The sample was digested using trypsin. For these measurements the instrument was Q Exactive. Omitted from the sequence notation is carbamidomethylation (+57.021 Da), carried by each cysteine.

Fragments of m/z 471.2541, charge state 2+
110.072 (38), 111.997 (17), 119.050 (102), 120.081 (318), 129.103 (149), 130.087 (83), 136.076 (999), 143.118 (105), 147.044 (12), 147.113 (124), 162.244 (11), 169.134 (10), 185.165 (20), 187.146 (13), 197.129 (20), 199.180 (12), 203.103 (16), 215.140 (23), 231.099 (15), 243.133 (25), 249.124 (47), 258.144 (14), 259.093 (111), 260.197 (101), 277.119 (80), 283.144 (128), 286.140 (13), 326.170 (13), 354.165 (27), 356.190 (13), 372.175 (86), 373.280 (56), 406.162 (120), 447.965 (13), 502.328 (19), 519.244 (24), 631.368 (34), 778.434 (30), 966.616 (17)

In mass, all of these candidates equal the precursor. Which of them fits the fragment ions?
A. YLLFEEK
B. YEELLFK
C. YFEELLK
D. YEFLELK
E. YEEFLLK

Option C, YFEELLK.

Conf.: 0.99
Peaks accounted for: 147.113 is y1; 260.197 is y2; 373.280 is y3; 502.328 is y4; 631.368 is y5; 778.434 is y6; 129.103 is y1-H2O; 130.087 is y1-NH3; 283.144 is a2; 215.140 is int EL-CO; 231.099 is int EE-CO; 243.133 is int EL; 249.124 is int FE-CO; 259.093 is int EE; 277.119 is int FE; 354.165 is int EEL-H2O; 372.175 is int EEL; 406.162 is int FEE; 519.244 is int FEEL; 120.081 is Imm-F; 136.076 is Imm-Y